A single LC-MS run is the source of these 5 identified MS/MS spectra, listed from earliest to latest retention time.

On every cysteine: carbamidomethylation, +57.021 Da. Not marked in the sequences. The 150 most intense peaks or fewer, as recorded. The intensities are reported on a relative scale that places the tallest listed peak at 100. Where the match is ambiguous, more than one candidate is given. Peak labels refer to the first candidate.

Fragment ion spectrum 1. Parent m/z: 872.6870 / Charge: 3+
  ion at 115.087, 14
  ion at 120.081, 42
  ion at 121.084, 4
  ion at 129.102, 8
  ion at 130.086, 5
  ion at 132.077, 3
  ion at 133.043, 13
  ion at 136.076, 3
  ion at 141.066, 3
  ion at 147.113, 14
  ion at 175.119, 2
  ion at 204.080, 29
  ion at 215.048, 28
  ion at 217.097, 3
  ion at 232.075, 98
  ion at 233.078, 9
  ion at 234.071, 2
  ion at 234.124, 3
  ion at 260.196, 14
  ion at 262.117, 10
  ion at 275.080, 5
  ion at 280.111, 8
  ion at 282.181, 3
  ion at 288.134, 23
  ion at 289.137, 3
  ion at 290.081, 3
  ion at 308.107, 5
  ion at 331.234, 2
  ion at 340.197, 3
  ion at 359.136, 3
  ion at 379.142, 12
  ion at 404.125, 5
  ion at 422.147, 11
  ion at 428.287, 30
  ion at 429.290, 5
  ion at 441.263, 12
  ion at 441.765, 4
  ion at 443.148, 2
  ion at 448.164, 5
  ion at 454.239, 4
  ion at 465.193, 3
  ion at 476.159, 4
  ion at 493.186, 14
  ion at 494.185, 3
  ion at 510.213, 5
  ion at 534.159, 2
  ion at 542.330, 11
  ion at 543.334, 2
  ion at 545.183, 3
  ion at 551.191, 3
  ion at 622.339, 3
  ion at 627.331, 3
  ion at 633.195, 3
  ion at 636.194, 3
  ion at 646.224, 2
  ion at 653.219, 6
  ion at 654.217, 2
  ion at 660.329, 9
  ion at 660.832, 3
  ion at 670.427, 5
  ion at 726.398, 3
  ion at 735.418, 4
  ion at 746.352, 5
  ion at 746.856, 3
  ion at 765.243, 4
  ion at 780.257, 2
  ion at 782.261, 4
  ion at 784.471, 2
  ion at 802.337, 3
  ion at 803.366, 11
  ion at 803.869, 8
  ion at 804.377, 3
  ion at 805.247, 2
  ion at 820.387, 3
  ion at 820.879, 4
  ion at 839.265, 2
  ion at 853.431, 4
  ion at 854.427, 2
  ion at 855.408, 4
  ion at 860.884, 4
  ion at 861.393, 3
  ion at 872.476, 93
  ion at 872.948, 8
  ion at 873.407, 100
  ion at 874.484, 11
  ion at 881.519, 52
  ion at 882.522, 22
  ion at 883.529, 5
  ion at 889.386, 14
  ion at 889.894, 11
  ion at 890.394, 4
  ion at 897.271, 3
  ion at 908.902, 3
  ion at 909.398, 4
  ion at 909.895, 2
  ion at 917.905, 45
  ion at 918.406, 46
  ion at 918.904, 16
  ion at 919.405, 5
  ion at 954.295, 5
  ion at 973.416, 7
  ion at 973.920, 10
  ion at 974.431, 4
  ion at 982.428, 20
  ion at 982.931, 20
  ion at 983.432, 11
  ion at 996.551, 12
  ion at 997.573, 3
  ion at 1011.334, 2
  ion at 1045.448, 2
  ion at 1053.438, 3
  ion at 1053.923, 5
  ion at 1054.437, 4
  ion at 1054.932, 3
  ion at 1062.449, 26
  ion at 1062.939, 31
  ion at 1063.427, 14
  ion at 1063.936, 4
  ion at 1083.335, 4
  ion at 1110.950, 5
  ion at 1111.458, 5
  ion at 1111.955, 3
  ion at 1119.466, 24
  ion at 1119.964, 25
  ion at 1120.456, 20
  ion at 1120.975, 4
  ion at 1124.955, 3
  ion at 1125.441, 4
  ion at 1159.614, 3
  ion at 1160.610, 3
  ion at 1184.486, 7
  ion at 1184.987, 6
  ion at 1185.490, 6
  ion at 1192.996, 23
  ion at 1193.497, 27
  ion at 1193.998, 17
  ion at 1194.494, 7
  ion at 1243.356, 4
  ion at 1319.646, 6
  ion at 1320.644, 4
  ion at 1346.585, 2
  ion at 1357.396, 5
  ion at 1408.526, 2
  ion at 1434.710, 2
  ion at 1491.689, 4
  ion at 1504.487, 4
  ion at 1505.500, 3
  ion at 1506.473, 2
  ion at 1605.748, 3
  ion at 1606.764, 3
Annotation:
| m/z | ion |
|---|---|
| 147.113 | y1 +K |
| 260.196 | y2 +L |
| 331.234 | y3 +A |
| 428.287 | y4 +P |
| 542.330 | y5 +N |
| 670.427 | y6 +K |
| 784.471 | y7 +N |
| 881.519 | y8 +P |
| 441.263 | y8^2 |
| 996.551 | y9 +D |
| 1159.614 | y10 +Y |
| 1319.646 | y11 +C |
| 660.329 | y11^2 |
| 1491.689 | y13 +GD |
| 746.352 | y13^2 |
| 1605.748 | y14 +N |
| 803.366 | y14^2 |
| 860.884 | y15^2 +D |
| 889.386 | y16^2 +G |
| 917.905 | y17^2 +G |
| 982.428 | y18^2 +E |
| 1062.449 | y19^2 +C |
| 1119.466 | y20^2 +N |
| 1192.996 | y21^2 +F |
| 232.075 | b2 +AC |
| 379.142 | b3 +F |
| 493.186 | b4 +N |
| 653.219 | b5 +C |
| 782.261 | b6 +E |
| 1011.334 | b9 +GGD |
| 129.102 | y1-18 |
| 130.086 | y1-17 |
| 908.902 | y17-18^2 |
| 909.398 | y17-17^2 |
| 973.416 | y18-18^2 |
| 973.920 | y18-17^2 |
| 1053.438 | y19-18^2 |
| 1053.923 | y19-17^2 |
| 1110.950 | y20-17^2 |
| 1184.486 | y21-17^2 |
| 476.159 | b4-17 |
| 636.194 | b5-17 |
| 765.243 | b6-17 |
| 204.080 | a2 |
| 465.193 | a4 |
| 234.124 | int FN-28 |
| 262.117 | int FN |
| 275.080 | int NC |
| 280.111 | int CF-28 |
| 282.181 | int PAL |
| 290.081 | int CE |
| 308.107 | int CF |
| 340.197 | int PNK |
| 404.125 | int NCE |
| 422.147 | int CFN |
| 454.239 | int PNKN |
| 551.191 | int FNCE |
| 120.081 | immonium F |
| 133.043 | immonium C(cam) |
| 136.076 | immonium Y |
| 121.084 | immonium F isotope |
| 233.078 | b2 isotope |
| 429.290 | y4 isotope |
| 441.765 | y8^2 isotope |
| 494.185 | b4 isotope |
| 543.334 | y5 isotope |
| 654.217 | b5 isotope |
| 660.832 | y11^2 isotope |
| 746.856 | y13^2 isotope |
| 803.869 | y14^2 isotope |
| 804.377 | y14^2 2nd isotope |
| 861.393 | y15^2 isotope |
| 882.522 | y8 isotope |
| 883.529 | y8 2nd isotope |
| 889.894 | y16^2 isotope |
| 890.394 | y16^2 2nd isotope |
| 909.895 | y17-17^2 isotope |
| 918.406 | y17^2 isotope |
| 918.904 | y17^2 2nd isotope |
| 919.405 | y17^2 3rd isotope |
| 982.931 | y18^2 isotope |
| 983.432 | y18^2 2nd isotope |
| 1111.458 | y20-17^2 isotope |
| 1111.955 | y20-17^2 2nd isotope |
| 1119.964 | y20^2 isotope |
| 1120.456 | y20^2 2nd isotope |
| 1160.610 | y10 isotope |
| 1184.987 | y21-17^2 isotope |
| 1185.490 | y21-17^2 2nd isotope |
| 1193.497 | y21^2 isotope |
| 1193.998 | y21^2 2nd isotope |
| 1194.494 | y21^2 3rd isotope |
| 1320.644 | y11 isotope |
| 1606.764 | y14 isotope |
Leading candidate: ACFNCEGGDNGDCYDPNKNPALK (confidence 0.99)

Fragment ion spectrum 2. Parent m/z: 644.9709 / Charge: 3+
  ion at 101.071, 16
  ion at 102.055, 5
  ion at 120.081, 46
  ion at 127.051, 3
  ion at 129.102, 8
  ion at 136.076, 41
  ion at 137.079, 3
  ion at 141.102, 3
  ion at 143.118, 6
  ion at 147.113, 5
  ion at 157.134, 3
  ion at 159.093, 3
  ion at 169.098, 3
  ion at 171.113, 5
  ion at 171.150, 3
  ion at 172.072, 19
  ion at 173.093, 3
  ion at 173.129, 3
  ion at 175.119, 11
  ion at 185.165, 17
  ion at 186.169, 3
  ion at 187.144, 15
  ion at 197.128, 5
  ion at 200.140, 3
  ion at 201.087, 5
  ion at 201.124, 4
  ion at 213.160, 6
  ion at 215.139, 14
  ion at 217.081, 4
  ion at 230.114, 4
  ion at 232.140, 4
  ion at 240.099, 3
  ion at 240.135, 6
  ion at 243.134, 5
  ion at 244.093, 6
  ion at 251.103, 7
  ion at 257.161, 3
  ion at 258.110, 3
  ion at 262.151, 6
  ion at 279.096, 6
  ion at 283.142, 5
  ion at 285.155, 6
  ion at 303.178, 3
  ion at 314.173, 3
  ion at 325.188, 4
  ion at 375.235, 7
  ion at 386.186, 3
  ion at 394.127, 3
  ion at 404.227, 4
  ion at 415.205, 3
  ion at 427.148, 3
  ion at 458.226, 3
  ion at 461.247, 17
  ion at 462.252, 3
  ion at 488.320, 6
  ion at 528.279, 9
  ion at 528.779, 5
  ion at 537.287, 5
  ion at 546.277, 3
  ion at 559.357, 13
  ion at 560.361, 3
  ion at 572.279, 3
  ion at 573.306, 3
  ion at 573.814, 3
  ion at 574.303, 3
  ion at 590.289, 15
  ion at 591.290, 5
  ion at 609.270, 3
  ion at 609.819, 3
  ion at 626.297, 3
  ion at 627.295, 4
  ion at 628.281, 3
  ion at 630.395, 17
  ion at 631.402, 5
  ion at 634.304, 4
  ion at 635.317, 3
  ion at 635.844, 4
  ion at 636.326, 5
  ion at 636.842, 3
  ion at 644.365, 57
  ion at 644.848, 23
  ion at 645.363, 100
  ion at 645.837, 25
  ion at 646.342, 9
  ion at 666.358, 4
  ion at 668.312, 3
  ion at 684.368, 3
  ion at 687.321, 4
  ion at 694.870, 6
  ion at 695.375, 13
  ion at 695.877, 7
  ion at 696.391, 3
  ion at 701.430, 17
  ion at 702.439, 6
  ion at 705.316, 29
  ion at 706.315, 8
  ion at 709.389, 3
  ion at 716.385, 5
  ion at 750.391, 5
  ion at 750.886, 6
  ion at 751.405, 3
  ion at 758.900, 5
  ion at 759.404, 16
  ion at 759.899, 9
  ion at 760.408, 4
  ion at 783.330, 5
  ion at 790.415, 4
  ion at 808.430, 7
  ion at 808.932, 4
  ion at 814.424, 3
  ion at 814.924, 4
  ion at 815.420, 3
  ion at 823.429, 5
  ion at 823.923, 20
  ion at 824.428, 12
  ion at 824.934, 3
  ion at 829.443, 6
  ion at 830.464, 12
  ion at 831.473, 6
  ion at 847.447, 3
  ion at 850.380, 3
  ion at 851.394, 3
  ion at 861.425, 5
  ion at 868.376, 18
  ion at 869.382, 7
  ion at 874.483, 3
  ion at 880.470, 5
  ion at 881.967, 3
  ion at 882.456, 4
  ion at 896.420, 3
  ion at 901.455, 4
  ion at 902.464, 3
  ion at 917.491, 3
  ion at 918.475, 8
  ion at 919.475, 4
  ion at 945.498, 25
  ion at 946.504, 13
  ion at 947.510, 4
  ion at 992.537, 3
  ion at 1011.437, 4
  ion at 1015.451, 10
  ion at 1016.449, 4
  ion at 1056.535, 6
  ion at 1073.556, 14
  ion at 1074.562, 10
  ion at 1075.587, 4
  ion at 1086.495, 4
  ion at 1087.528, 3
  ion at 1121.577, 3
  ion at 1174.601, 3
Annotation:
| m/z | ion |
|---|---|
| 175.119 | y1 +R |
| 232.140 | y2 +G |
| 303.178 | y3 +A |
| 404.227 | y4 +T |
| 461.247 | y5 +G |
| 590.289 | y6 +E |
| 705.316 | y7 +D |
| 868.376 | y8 +Y |
| 1015.451 | y9 +F |
| 1086.495 | y10 +A |
| 213.160 | b2 +LV |
| 684.368 | b7 |
| 918.475 | b9 +YA |
| 572.279 | y6-18 |
| 850.380 | y8-18 |
| 666.358 | b7-18 |
| 901.455 | b9-17 |
| 185.165 | a2 |
| 230.114 | int GTA |
| 101.071 | immonium Q |
| 102.055 | immonium E |
| 120.081 | immonium F |
| 136.076 | immonium Y |
| 137.079 | immonium Y isotope |
| 186.169 | a2 isotope |
| 462.252 | y5 isotope |
| 591.290 | y6 isotope |
| 706.315 | y7 isotope |
| 869.382 | y8 isotope |
| 902.464 | b9-17 isotope |
| 919.475 | b9 isotope |
| 1016.449 | y9 isotope |
Leading candidate: LVNGQATYAFYDEGTAGR (confidence 0.99)
Likely also present: LTQDEAAALLSR, charge 2, m/z 644.35; its peaks: b2 215.139, y2 262.151, y3 375.235, b4 458.226, y4 488.320, y5 559.357, y6 630.395, y7 701.430, y9 945.498, y10 1073.556, y11 1174.601

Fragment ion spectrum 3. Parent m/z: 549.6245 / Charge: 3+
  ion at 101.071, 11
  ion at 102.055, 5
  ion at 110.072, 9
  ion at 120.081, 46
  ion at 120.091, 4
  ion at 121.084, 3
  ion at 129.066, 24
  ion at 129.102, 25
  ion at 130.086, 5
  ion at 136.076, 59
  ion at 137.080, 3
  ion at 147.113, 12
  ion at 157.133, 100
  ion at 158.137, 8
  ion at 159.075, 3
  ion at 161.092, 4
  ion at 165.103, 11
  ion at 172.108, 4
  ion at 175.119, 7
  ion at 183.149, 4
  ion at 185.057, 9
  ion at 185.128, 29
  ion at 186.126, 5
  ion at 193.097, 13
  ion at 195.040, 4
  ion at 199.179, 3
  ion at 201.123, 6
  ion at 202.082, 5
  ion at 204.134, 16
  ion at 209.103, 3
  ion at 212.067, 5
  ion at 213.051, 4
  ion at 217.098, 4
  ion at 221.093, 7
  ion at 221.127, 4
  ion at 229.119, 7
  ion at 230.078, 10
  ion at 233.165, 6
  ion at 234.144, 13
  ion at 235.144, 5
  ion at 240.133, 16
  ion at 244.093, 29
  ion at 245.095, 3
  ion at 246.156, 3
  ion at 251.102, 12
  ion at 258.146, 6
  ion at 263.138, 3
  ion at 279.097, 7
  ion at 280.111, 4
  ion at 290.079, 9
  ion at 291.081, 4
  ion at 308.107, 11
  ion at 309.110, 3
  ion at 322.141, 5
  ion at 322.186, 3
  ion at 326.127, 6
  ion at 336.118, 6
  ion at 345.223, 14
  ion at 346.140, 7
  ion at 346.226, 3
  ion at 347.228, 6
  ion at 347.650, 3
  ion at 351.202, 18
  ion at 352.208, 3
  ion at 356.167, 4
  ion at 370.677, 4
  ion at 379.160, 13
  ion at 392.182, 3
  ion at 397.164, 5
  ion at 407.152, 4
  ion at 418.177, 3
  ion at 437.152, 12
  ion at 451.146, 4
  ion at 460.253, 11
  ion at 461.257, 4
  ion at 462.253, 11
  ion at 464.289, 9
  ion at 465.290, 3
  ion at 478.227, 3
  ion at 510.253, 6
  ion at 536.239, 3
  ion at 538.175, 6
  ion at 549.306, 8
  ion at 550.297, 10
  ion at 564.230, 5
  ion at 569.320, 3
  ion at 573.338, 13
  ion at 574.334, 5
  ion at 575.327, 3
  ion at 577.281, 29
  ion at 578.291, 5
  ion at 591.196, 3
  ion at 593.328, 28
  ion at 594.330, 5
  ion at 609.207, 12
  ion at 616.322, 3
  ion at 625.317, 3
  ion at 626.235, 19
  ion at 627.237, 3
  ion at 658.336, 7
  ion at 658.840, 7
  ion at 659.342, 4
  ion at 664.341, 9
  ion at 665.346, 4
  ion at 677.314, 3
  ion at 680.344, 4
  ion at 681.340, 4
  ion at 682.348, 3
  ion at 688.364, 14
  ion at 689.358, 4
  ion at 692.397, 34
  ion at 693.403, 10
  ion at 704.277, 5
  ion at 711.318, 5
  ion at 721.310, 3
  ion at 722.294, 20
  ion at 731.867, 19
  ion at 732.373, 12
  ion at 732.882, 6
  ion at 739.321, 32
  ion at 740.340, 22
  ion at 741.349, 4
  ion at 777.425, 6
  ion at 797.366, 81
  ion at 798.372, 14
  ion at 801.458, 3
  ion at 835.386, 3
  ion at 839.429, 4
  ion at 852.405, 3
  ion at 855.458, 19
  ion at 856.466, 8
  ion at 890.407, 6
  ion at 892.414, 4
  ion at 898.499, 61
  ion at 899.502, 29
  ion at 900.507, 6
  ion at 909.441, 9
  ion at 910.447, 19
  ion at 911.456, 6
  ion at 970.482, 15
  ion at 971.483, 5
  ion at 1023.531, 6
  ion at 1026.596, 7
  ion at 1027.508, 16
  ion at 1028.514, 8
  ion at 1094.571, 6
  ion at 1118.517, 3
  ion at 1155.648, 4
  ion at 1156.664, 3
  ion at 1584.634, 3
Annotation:
| m/z | ion |
|---|---|
| 175.119 | y1 +R |
| 246.156 | y2 +A |
| 345.223 | y3 +V |
| 460.253 | y4 +D |
| 573.338 | y5 +L |
| 688.364 | y6 +D |
| 801.458 | y7 +I |
| 898.499 | y8 +P |
| 1026.596 | y9 +K |
| 1155.648 | y10 +E |
| 658.336 | y11^2 +C |
| 731.867 | y12^2 +F |
| 185.128 | b2 +AI |
| 569.320 | y10-18^2 |
| 157.133 | a2 |
| 418.177 | int CEK |
| 437.152 | int FCE |
| 102.055 | immonium E |
| 120.081 | immonium F |
| 121.084 | immonium F isotope |
| 158.137 | a2 isotope |
| 346.226 | y3 isotope |
| 461.257 | y4 isotope |
| 658.840 | y11^2 isotope |
| 659.342 | y11^2 2nd isotope |
| 732.373 | y12^2 isotope |
| 899.502 | y8 isotope |
| 900.507 | y8 2nd isotope |
Leading candidate: AIFCEKPIDLDVAR (confidence 0.99)
Likely also present: DNGMHALIGYDDLSK, charge 3, m/z 550.26; its peaks: y1 147.113, b2 230.078, y2 234.144, y3 347.228, y4 462.253, y5 577.281, b6 626.235, b7 739.321, y7 797.366, b8 852.405, y8 910.447, y9 1023.531, y10 1094.571

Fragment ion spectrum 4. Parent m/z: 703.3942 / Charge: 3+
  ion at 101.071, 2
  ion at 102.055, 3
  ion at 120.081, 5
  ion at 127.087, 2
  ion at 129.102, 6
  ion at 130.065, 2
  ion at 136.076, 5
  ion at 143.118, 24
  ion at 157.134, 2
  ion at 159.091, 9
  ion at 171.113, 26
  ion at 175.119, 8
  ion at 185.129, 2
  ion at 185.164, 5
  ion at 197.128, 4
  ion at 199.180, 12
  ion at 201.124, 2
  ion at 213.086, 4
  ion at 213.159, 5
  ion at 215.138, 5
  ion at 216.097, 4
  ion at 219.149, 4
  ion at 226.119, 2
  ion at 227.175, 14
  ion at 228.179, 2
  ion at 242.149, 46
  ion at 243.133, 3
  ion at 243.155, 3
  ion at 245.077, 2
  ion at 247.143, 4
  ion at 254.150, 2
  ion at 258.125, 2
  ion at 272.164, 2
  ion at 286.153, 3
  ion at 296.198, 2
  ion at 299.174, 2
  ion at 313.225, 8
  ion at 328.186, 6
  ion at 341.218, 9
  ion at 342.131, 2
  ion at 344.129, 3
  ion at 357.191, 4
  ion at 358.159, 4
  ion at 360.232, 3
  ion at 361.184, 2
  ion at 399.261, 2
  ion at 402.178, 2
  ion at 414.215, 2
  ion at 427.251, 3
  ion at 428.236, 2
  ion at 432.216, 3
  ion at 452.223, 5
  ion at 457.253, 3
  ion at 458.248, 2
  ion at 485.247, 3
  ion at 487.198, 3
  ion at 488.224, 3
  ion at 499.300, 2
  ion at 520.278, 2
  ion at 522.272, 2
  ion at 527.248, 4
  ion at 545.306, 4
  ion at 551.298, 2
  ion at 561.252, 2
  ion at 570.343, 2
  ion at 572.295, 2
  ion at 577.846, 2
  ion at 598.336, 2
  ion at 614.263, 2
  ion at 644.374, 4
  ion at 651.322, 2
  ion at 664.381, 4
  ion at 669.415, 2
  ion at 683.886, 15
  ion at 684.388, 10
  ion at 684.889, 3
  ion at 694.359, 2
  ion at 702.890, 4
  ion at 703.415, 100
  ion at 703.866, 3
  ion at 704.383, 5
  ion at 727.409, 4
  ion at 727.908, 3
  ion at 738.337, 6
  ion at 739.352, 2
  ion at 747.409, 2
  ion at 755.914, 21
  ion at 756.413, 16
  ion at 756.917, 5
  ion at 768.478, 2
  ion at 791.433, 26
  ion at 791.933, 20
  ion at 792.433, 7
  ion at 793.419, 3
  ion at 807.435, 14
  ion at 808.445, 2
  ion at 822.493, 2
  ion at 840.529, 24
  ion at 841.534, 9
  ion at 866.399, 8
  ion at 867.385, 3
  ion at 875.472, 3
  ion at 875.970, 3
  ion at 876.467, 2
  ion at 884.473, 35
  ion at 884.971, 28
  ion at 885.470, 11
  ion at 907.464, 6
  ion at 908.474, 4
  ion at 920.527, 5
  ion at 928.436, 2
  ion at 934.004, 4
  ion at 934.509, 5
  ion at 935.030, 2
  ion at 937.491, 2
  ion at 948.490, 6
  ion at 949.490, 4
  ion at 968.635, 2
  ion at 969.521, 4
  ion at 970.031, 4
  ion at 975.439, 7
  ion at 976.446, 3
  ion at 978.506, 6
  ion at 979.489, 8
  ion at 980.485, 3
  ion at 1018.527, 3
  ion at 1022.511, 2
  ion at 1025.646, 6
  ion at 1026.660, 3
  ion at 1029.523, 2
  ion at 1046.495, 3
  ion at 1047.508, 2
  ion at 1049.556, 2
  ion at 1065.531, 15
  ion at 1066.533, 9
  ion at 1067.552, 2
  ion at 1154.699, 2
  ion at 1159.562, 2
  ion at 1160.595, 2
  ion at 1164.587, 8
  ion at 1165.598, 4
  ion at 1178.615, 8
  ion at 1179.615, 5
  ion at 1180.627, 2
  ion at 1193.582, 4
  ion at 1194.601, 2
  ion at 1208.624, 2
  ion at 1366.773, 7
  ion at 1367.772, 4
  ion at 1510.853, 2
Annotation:
| m/z | ion |
|---|---|
| 175.119 | y1 +R |
| 840.529 | y7 |
| 1025.646 | y9 +GK |
| 1154.699 | y10 +E |
| 577.846 | y10^2 |
| 1366.773 | y12 +PD |
| 683.886 | y12^2 |
| 727.409 | y13^2 +S |
| 755.914 | y14^2 +G |
| 791.433 | y15^2 +A |
| 884.473 | y16^2 +W |
| 934.004 | y17^2 +V |
| 969.521 | y18^2 +A |
| 171.113 | b2 +GI |
| 242.149 | b3 +A |
| 341.218 | b4 +V |
| 598.336 | b6 +WA |
| 875.472 | y16-18^2 |
| 143.118 | a2 |
| 313.225 | a4 |
| 570.343 | a6 |
| 157.134 | int IA-28 |
| 185.129 | int IA |
| 213.086 | int PD |
| 216.097 | int AGS |
| 245.077 | int DE |
| 258.125 | int WA |
| 286.153 | int VW |
| 342.131 | int PDE |
| 357.191 | int AVW |
| 402.178 | int WAGS |
| 414.215 | int VWAG |
| 527.248 | int PDEGK |
| 101.071 | immonium Q |
| 102.055 | immonium E |
| 159.091 | immonium W |
| 243.155 | b3 isotope |
| 684.388 | y12^2 isotope |
| 684.889 | y12^2 2nd isotope |
| 727.908 | y13^2 isotope |
| 756.413 | y14^2 isotope |
| 756.917 | y14^2 2nd isotope |
| 791.933 | y15^2 isotope |
| 792.433 | y15^2 2nd isotope |
| 841.534 | y7 isotope |
| 875.970 | y16-18^2 isotope |
| 876.467 | y16-18^2 2nd isotope |
| 884.971 | y16^2 isotope |
| 885.470 | y16^2 2nd isotope |
| 934.509 | y17^2 isotope |
| 970.031 | y18^2 isotope |
| 1367.772 | y12 isotope |
Leading candidate: GIAVWAGSPDEGKPTQLIIR (confidence 0.90)
Likely also present: LLLSANELVYNR, charge 2, m/z 702.90; its peaks: b2 227.175, y3 452.223, y5 664.381, y6 793.419, y7 907.464, y8 978.506, y9 1065.531, y10 1178.615

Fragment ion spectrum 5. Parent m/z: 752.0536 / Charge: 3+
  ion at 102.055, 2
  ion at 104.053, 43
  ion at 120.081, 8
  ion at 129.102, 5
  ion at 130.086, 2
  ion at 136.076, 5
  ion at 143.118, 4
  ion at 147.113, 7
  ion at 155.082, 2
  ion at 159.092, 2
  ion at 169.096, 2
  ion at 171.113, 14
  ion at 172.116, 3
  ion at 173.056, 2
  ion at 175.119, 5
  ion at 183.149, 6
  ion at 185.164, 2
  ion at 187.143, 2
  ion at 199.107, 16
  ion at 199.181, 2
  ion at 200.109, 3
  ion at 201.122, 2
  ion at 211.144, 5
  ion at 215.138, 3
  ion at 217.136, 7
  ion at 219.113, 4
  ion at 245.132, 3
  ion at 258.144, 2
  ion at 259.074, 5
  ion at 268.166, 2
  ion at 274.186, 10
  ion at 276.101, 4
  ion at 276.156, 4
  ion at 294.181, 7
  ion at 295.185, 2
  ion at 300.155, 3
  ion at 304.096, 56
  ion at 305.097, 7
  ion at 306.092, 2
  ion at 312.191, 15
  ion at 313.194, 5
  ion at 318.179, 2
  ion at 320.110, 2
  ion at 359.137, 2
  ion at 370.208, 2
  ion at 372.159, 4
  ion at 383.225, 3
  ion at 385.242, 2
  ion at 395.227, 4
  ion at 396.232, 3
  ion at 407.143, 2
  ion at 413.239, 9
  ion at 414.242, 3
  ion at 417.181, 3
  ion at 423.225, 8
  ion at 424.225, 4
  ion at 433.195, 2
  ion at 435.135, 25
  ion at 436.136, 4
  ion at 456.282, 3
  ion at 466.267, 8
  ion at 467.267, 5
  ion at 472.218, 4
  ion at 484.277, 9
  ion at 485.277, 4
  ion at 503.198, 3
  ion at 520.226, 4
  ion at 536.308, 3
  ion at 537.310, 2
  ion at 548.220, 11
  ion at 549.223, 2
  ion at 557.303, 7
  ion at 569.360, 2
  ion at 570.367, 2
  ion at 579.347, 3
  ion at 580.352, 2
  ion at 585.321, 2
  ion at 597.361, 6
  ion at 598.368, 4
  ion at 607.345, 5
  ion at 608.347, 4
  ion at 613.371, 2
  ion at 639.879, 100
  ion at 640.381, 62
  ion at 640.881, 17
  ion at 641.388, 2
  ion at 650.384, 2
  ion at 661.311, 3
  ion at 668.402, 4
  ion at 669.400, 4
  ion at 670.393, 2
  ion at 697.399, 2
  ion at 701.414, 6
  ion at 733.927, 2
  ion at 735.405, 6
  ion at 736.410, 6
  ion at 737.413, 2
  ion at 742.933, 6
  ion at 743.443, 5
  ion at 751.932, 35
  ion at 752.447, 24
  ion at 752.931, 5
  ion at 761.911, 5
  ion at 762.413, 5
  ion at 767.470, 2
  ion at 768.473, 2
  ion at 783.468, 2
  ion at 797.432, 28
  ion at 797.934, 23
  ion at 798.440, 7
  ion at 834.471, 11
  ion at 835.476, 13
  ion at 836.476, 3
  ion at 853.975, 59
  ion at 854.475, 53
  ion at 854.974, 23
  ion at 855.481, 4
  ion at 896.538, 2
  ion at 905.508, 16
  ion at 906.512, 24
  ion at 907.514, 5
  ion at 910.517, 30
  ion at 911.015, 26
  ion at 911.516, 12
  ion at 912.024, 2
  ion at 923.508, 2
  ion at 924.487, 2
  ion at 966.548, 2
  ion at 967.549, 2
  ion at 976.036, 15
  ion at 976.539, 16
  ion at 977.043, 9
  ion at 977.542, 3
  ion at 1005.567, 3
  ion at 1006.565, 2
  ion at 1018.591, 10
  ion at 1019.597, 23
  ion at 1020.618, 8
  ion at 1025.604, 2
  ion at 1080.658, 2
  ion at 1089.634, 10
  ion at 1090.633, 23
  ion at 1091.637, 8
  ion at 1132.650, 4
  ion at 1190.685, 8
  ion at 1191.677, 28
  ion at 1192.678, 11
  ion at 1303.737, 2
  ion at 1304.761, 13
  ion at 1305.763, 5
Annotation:
| m/z | ion |
|---|---|
| 175.119 | y1 +R |
| 274.186 | y2 +V |
| 557.303 | y5 +PGE |
| 670.393 | y6 +L |
| 783.468 | y7 +L |
| 1025.604 | y9 +LE |
| 639.879 | y11^2 +PR |
| 697.399 | y12^2 +D |
| 761.911 | y13^2 +E |
| 797.432 | y14^2 +A |
| 853.975 | y15^2 +L |
| 910.517 | y16^2 +I |
| 976.036 | y17^2 +M |
| 173.056 | b2 +DG |
| 304.096 | b3 +M |
| 435.135 | b4 +M |
| 548.220 | b5 +I |
| 276.101 | a3 |
| 407.143 | a4 |
| 520.226 | a5 |
| 155.082 | int PG |
| 183.149 | int LP-28 |
| 211.144 | int LP |
| 217.136 | int MI-28 |
| 245.132 | int MI |
| 268.166 | int LPG |
| 320.110 | int GMM |
| 433.195 | int GMMI |
| 102.055 | immonium E |
| 104.053 | immonium M |
| 305.097 | b3 isotope |
| 436.136 | b4 isotope |
| 549.223 | b5 isotope |
| 640.381 | y11^2 isotope |
| 640.881 | y11^2 2nd isotope |
| 641.388 | y11^2 3rd isotope |
| 762.413 | y13^2 isotope |
| 797.934 | y14^2 isotope |
| 798.440 | y14^2 2nd isotope |
| 854.475 | y15^2 isotope |
| 854.974 | y15^2 2nd isotope |
| 855.481 | y15^2 3rd isotope |
| 911.015 | y16^2 isotope |
| 911.516 | y16^2 2nd isotope |
| 912.024 | y16^2 3rd isotope |
| 976.539 | y17^2 isotope |
| 977.043 | y17^2 2nd isotope |
| 977.542 | y17^2 3rd isotope |
Leading candidate: DGMMILAEDPRLELLPGEVR (confidence 0.99)
Likely also present: TPLTALAVQALFEK, charge 2, m/z 751.44; its peaks: y1 147.113, b2 199.107, y2 276.156, b3 312.191, b4 413.239, y3 423.225, b5 484.277, y4 536.308, b6 597.361, y5 607.345, b7 668.402, y6 735.405, b8 767.470, y7 834.471, y8 905.508, y9 1018.591, y10 1089.634

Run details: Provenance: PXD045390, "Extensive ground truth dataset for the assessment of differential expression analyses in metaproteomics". The protein sample was treated with trypsin for digestion. Instrument and fragmentation method: Orbitrap Exploris 480, HCD.